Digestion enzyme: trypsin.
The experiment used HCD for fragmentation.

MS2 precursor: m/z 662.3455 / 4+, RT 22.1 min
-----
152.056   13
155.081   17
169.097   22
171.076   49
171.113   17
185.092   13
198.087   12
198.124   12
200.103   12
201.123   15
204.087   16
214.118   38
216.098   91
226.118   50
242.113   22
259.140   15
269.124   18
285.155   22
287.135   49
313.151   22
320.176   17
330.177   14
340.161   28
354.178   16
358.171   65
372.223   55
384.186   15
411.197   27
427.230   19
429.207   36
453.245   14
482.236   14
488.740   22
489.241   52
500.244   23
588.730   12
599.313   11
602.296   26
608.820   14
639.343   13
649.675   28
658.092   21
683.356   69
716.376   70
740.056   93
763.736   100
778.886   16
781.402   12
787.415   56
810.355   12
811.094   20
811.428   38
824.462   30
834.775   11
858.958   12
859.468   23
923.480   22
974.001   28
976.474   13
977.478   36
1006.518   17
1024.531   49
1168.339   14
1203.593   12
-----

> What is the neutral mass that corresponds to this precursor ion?
Multiplying (m/z − 1.00728) by 4 gives a neutral mass of 2645.353 Da.

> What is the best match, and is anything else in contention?
SGAAAAAVTTETAQHAQGAKPQVQPQK - almost certain

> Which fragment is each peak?
171.113 → int AV
198.087 → b3-H2O
198.124 → int PQ-CO
200.103 → int AQ
201.123 → int VT
214.118 → int AAA
216.098 → b3
226.118 → int PQ
259.140 → a4
269.124 → b4-H2O
285.155 → int AAAA
287.135 → b4
330.177 → a5
340.161 → b5-H2O
354.178 → int QPQ
358.171 → b5
372.223 → y3
411.197 → b6-H2O
429.207 → b6
453.245 → int PQVQ
482.236 → b7-H2O
500.244 → b7
599.313 → b8
649.675 → y18+++
658.092 → precursor-NH3++++
740.056 → y21+++
763.736 → y22+++
787.415 → y23+++
811.094 → y24+++
811.428 → y24+++ M+1
824.462 → y7
834.775 → y25+++
858.958 → y16++
923.480 → y17++
974.001 → y18++

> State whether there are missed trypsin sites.
None present.

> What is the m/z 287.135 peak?
m/z 287.135 represents b4, namely the first 4 residues (SGAA), charge 1+.

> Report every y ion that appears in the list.
y3, y7, y16, y17, y18, y21, y22, y23, y24 and y25.